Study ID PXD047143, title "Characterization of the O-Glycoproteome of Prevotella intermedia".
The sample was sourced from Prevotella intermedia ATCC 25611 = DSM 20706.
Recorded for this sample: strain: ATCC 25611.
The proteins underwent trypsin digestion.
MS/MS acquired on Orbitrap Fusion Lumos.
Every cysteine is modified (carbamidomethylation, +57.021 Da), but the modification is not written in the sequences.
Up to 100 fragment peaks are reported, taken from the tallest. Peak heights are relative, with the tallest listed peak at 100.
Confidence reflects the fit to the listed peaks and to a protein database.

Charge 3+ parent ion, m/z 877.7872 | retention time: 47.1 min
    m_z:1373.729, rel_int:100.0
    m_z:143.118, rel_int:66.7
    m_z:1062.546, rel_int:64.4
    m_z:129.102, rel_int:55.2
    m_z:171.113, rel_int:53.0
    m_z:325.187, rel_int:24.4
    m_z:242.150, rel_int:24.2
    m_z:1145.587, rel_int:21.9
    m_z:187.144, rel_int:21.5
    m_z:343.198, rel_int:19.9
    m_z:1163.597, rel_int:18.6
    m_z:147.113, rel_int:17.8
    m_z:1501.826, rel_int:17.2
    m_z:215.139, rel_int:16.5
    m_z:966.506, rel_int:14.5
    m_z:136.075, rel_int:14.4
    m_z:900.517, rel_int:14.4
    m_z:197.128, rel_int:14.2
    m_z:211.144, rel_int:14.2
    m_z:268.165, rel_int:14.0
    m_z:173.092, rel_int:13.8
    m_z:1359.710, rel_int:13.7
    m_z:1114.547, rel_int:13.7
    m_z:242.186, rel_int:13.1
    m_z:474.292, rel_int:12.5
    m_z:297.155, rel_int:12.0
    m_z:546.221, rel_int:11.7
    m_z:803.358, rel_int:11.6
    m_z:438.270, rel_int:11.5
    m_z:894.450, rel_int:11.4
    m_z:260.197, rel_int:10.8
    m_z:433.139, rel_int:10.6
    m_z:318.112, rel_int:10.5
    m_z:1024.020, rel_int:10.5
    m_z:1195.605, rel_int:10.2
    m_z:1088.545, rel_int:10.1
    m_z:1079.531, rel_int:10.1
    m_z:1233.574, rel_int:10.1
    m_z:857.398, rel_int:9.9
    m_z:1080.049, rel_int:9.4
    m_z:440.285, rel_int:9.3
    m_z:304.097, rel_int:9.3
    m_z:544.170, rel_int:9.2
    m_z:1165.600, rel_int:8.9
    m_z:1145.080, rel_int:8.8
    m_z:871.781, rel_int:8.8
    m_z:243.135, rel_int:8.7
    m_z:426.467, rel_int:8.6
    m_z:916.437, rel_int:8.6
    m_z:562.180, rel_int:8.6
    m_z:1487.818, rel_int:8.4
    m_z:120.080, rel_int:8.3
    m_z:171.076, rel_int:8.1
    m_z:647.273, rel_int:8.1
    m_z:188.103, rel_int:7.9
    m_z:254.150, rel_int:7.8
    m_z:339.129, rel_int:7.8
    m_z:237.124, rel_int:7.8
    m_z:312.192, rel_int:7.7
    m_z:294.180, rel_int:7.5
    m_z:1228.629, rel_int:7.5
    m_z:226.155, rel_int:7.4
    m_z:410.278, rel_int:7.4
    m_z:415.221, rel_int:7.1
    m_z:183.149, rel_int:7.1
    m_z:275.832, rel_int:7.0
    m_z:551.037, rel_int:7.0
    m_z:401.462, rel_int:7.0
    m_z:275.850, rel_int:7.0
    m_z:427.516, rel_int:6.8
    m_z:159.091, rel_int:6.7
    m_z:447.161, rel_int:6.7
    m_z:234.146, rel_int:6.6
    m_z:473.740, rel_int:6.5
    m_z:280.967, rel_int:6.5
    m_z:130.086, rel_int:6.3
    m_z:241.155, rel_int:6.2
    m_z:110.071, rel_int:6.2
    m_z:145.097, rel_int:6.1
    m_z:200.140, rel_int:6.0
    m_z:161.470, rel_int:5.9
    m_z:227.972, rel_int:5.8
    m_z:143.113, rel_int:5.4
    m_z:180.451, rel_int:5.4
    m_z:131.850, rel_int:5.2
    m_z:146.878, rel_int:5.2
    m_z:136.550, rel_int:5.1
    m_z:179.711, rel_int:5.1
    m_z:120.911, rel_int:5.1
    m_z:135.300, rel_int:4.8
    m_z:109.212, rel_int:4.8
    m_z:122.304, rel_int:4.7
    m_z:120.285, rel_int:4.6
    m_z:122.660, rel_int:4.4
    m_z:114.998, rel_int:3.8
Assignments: 147.113 [y_1] | 260.197 [y_2] | 474.292 [y_4] | 894.450 [y_7] | 1062.546 [y_9] | 1163.597 [y_10] | 1373.729 [y_12] | 1501.826 [y_13] | 966.506 [y_17(2+)] | 1024.020 [y_18(2+)] | 1088.545 [y_19(2+)] | 1145.080 [y_20(2+)] | 1195.605 [y_21(2+)] | 171.113 [b_2] | 242.150 [b_3] | 343.198 [b_4] | 1079.531 [b_20(2+)] | 129.102 [y_1-H2O] | 130.086 [y_1-NH3] | 242.186 [y_2-H2O] | 1145.587 [y_10-H2O] | 1080.049 [y_19-NH3(2+)] | 325.187 [b_4-H2O] | 438.270 [b_5-H2O] | 143.118 [a_2] | 871.781 [p-H2O(3+)] | 145.097 [internal-AT-CO] | 173.092 [internal-AT] | 183.149 [internal-PL-CO] | 187.144 [internal-TL-CO] | 197.128 [internal-TL-H2O] | 211.144 [internal-PL] | 215.139 [internal-TL] | 226.155 [internal-KP] | 243.135 [internal-LE] | 294.180 [internal-PLT-H2O] | 297.155 [internal-PAQ] | 304.097 [internal-DGM] | 312.192 [internal-PLT] | 318.112 [internal-GME] | 415.221 [internal-ATLE] | 433.139 [internal-EDGM] | 440.285 [internal-KPLT] | 136.075 [Y immonium]
Leading candidate: GLATLEDGMEIKPLTPAQYEE[+14.0157]ALK [0.85]
Modified residues: methylation on E21
Formula: C117H191N27O39S
Calculated mass: 2630.3513 Da
Mass error: -4.4 ppm
Matched intensity: 68%
Backbone bonds with an ion: 14 of 23
Measured neutral mass: 2630.340 Da